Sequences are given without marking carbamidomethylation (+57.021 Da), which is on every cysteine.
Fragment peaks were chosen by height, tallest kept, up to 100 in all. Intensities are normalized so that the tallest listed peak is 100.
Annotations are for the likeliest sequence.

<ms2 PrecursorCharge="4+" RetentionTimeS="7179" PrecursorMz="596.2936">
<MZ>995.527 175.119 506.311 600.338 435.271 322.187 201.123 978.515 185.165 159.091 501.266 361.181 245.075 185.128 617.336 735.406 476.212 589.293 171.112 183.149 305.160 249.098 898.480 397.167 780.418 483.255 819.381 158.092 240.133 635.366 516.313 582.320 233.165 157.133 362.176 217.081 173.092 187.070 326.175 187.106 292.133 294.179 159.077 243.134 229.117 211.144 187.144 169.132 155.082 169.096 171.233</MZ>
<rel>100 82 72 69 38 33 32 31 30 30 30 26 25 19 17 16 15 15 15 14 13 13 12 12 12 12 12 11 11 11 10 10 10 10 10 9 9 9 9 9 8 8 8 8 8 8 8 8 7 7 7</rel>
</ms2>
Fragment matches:
int AL-CO: 157.133
y1-NH3: 158.092
y1: 175.119
int AL: 185.128
int SI: 201.123
int DE-CO: 217.081
b3-H2O: 240.133
int DE: 245.075
y2-NH3: 305.160
y2: 322.187
int MQH: 397.167
y3: 435.271
b5-H2O: 483.255
b5: 501.266
y4: 506.311
b6-H2O: 582.320
b6: 600.338
y5-NH3: 617.336
y6: 735.406
y7: 898.480
y8-NH3: 978.515
y8: 995.527
Leading candidate: GSIKDVFDEMQHPYTQALFR - 90%
PTMs: none
Share of listed intensity explained: 66%
Bond coverage: 9 of 19
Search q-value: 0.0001
Precursor neutral mass: 2381.145 Da
Residues whose order the peaks leave open: G1-D5, F7-H12, T15-Q16

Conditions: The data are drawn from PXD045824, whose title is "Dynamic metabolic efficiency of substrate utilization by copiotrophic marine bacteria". Organisms in this study: Alteromonas macleodii and Ruegeria pomeroyi DSS-3. Sample details: strain: DSS-3; material: cells; medium: acetate. The sample was digested using trypsin. Instrument of acquisition: Orbitrap Fusion.